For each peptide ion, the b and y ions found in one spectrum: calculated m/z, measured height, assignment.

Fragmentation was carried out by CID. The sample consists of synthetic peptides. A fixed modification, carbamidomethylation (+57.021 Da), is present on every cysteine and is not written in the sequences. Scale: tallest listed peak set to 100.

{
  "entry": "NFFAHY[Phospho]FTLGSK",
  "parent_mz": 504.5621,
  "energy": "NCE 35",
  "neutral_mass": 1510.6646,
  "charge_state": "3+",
  "peaks": [[234.145, 16, "y2"], [262.119, 11, "b2"], [291.166, 3, "y3"], [404.250, 2, "y4"], [409.187, 3, "b3"], [448.202, 2, "y7^2"], [480.224, 1, "b4"], [516.731, 3, "y8^2"], [552.250, 15, "y9^2"], [617.283, 2, "b5"], [625.784, 100, "y10^2"], [699.318, 4, "y11^2"]]
}

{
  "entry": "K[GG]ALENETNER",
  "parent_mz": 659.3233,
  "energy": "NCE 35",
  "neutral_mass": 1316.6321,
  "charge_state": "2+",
  "peaks": [[304.162, 8, "y2"], [314.182, 30, "b2"], [418.204, 14, "y3"], [427.266, 52, "b3"], [502.736, 2, "y8^2"], [519.252, 41, "y4"], [538.254, 12, "y9^2"], [556.309, 35, "b4"], [648.295, 21, "y5"], [670.352, 5, "b5"], [762.338, 66, "y6"], [799.394, 14, "b6"], [891.380, 81, "y7"], [900.442, 7, "b7"], [1004.464, 100, "y8"], [1014.485, 5, "b8"], [1075.501, 15, "y9"], [1143.528, 7, "b9"]]
}

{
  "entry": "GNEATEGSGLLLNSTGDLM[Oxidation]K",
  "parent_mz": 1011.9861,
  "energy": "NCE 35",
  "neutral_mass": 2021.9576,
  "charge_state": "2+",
  "peaks": [[294.148, 2, "y2"], [372.151, 1, "b4"], [407.232, 5, "y3"], [473.199, 2, "b5"], [522.259, 6, "y4"], [579.281, 16, "y5"], [602.242, 4, "b6"], [659.263, 1, "b7"], [680.328, 13, "y6"], [711.369, 7, "y14^2"], [746.295, 6, "b8"], [767.360, 36, "y7"], [803.317, 2, "b9"], [826.414, 8, "y16^2"], [861.933, 7, "y17^2"], [881.403, 83, "y8"], [916.401, 15, "b10"], [926.454, 5, "y18^2"], [983.475, 1, "y19^2"], [994.487, 100, "y9"], [1029.485, 12, "b11"], [1107.571, 60, "y10"], [1142.569, 25, "b12"], [1220.656, 12, "y11"], [1256.612, 14, "b13"], [1277.677, 32, "y12"], [1343.644, 5, "b14"], [1364.709, 13, "y13"], [1421.730, 41, "y14"], [1444.691, 6, "b15"], [1501.713, 4, "b16"], [1550.773, 12, "y15"], [1616.740, 6, "b17"], [1651.821, 8, "y16"], [1729.824, 3, "b18"], [1876.859, 5, "b19"]]
}

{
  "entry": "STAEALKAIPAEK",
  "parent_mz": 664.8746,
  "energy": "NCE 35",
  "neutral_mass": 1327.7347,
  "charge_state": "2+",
  "peaks": [[276.155, 6, "y2"], [347.193, 4, "y3"], [378.734, 1, "y7^2"], [389.167, 4, "b4"], [443.256, 2, "b9^2"], [444.245, 100, "y4"], [460.204, 7, "b5"], [470.795, 5, "y9^2"], [535.316, 6, "y10^2"], [557.329, 19, "y5"], [570.835, 26, "y11^2"], [573.288, 14, "b6"], [621.359, 4, "y12^2"], [628.366, 46, "y6"], [701.383, 4, "b7"], [756.461, 41, "y7"], [772.420, 25, "b8"], [869.545, 27, "y8"], [885.504, 78, "b9"], [940.583, 21, "y9"], [982.557, 1, "b10"], [1053.594, 6, "b11"], [1069.625, 5, "y10"], [1140.662, 4, "y11"], [1182.636, 14, "b12"]]
}

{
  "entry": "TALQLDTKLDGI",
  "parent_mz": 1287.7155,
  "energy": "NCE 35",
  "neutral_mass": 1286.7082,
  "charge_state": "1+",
  "peaks": [[414.235, 2, "b4"], [527.319, 6, "b5"], [545.329, 6, "y5"], [642.346, 6, "b6"], [646.377, 16, "y6"], [743.393, 17, "b7"], [761.404, 8, "y7"], [871.488, 12, "b8"], [874.488, 7, "y8"], [984.572, 57, "b9"], [1002.547, 3, "y9"], [1099.599, 100, "b10"], [1115.631, 8, "y10"], [1156.621, 14, "b11"]]
}

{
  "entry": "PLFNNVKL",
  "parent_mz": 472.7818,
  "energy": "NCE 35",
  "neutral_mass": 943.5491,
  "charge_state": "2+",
  "peaks": [[211.144, 27, "b2"], [260.197, 16, "y2"], [358.213, 10, "b3"], [359.265, 6, "y3"], [367.713, 2, "y6^2"], [407.235, 15, "b7^2"], [473.308, 2, "y4"], [586.298, 8, "b5"], [587.351, 14, "y5"], [685.367, 48, "b6"], [734.420, 100, "y6"], [813.462, 13, "b7"], [847.504, 12, "y7"]]
}

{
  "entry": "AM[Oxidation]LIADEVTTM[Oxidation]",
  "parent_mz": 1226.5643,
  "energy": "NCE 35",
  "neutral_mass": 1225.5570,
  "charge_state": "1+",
  "peaks": [[368.149, 2, "y3"], [445.248, 4, "b4"], [516.285, 6, "b5"], [596.260, 7, "y5"], [631.312, 9, "b6"], [711.287, 7, "y6"], [760.355, 17, "b7"], [782.324, 15, "y7"], [859.423, 100, "b8"], [895.408, 7, "y8"], [960.471, 47, "b9"], [1008.492, 7, "y9"], [1061.518, 52, "b10"], [1155.527, 1, "y10"]]
}

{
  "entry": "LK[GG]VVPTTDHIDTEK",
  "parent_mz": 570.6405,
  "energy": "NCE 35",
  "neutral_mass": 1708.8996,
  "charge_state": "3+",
  "peaks": [[246.619, 1, "y4^2"], [276.155, 1, "y2"], [277.687, 1, "b4^2"], [326.213, 2, "b5^2"], [356.229, 9, "b2"], [371.690, 8, "y6^2"], [377.203, 11, "y3"], [427.261, 2, "b7^2"], [429.204, 3, "y7^2"], [455.298, 12, "b3"], [479.727, 6, "y8^2"], [484.774, 2, "b8^2"], [492.230, 7, "y4"], [530.251, 4, "y9^2"], [553.304, 19, "b9^2"], [554.366, 13, "b4"], [578.778, 36, "y10^2"], [605.314, 7, "y5"], [609.846, 4, "b10^2"], [628.312, 16, "y11^2"], [651.419, 2, "b5"], [667.359, 17, "b11^2"], [677.846, 16, "y12^2"], [717.883, 4, "b12^2"], [742.373, 8, "y6"], [752.466, 4, "b6"], [782.404, 10, "b13^2"], [798.915, 100, "y13^2"], [853.514, 1, "b7"], [857.400, 2, "y7"], [958.448, 2, "y8"], [968.541, 3, "b8"], [1156.548, 5, "y10"]]
}

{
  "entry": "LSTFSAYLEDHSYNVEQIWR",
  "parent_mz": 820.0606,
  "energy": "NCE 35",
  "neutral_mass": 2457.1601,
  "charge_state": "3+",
  "peaks": [[361.198, 7, "y2"], [474.282, 7, "y3"], [602.341, 10, "y4"], [666.328, 3, "y10^2"], [723.842, 10, "y11^2"], [731.383, 31, "y5"], [757.844, 7, "b13^2"], [770.372, 7, "b7"], [788.363, 21, "y12^2"], [830.452, 10, "y6"], [844.905, 24, "y13^2"], [864.399, 17, "b15^2"], [926.437, 52, "y14^2"], [928.921, 10, "b16^2"], [944.495, 21, "y7"], [961.955, 45, "y15^2"], [992.950, 10, "b17^2"], [1005.471, 100, "y16^2"], [1049.492, 17, "b18^2"], [1079.005, 48, "y17^2"], [1129.529, 93, "y18^2"], [1142.531, 10, "b19^2"], [1173.045, 28, "y19^2"]]
}

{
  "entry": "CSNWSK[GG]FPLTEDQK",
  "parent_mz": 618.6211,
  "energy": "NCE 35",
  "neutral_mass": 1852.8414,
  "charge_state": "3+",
  "peaks": [[248.070, 4, "b2"], [275.171, 11, "y2"], [362.113, 5, "b3"], [390.198, 25, "y3"], [415.716, 67, "y7^2"], [439.185, 3, "b6^2"], [489.251, 26, "y8^2"], [512.719, 14, "b7^2"], [519.241, 10, "y4"], [548.192, 20, "b4"], [561.245, 8, "b8^2"], [610.320, 20, "y9^2"], [635.224, 10, "b5"], [653.836, 6, "y10^2"], [668.311, 4, "b10^2"], [732.832, 2, "b11^2"], [733.373, 18, "y6"], [746.875, 8, "y11^2"], [790.346, 14, "b12^2"], [803.897, 9, "y12^2"], [830.425, 100, "y7"], [847.413, 4, "y13^2"], [854.375, 3, "b13^2"], [877.362, 14, "b6"], [977.494, 14, "y8"], [1024.431, 24, "b7"]]
}

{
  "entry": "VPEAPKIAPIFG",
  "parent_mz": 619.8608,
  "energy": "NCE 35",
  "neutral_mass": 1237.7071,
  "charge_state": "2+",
  "peaks": [[197.128, 3, "b2"], [223.108, 19, "y2"], [326.171, 5, "b3"], [336.192, 1, "y3"], [368.224, 1, "b7^2"], [397.208, 12, "b4"], [403.742, 4, "b8^2"], [421.760, 1, "y8^2"], [433.245, 21, "y4"], [452.269, 10, "b9^2"], [457.279, 2, "y9^2"], [504.282, 8, "y5"], [508.811, 32, "b10^2"], [521.800, 3, "y10^2"], [570.327, 60, "y11^2"], [582.345, 100, "b11^2"], [735.440, 6, "b7"], [745.461, 3, "y7"], [806.477, 32, "b8"], [842.513, 34, "y8"], [903.530, 2, "b9"], [913.551, 11, "y9"], [1016.614, 68, "b10"], [1042.593, 10, "y10"], [1139.646, 1, "y11"]]
}

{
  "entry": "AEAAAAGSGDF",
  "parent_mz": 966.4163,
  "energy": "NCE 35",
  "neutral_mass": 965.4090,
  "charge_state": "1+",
  "peaks": [[338.135, 1, "y3"], [343.161, 3, "b4"], [414.198, 10, "b5"], [425.167, 2, "y4"], [482.188, 11, "y5"], [485.235, 36, "b6"], [542.257, 16, "b7"], [553.225, 51, "y6"], [624.262, 33, "y7"], [629.289, 29, "b8"], [686.310, 12, "b9"], [695.299, 15, "y8"], [766.337, 22, "y9"], [801.337, 100, "b10"], [895.379, 1, "y10"]]
}

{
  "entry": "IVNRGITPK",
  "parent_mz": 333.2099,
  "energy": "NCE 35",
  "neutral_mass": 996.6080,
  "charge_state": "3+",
  "peaks": [[213.160, 11, "b2"], [242.156, 1, "b4^2"], [244.166, 1, "y2"], [345.213, 2, "y3"], [393.235, 100, "y7^2"], [426.259, 1, "b8^2"], [442.769, 83, "y8^2"]]
}

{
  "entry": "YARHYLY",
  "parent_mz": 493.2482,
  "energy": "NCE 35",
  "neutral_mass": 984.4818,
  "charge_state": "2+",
  "peaks": [[182.081, 7, "y1"], [295.165, 6, "y2"], [346.169, 20, "b5^2"], [391.209, 2, "b3"], [402.711, 100, "b6^2"], [411.716, 8, "y6^2"], [458.229, 4, "y3"], [528.268, 12, "b4"], [595.287, 1, "y4"], [691.331, 20, "b5"], [751.389, 2, "y5"], [804.415, 10, "b6"], [822.426, 1, "y6"]]
}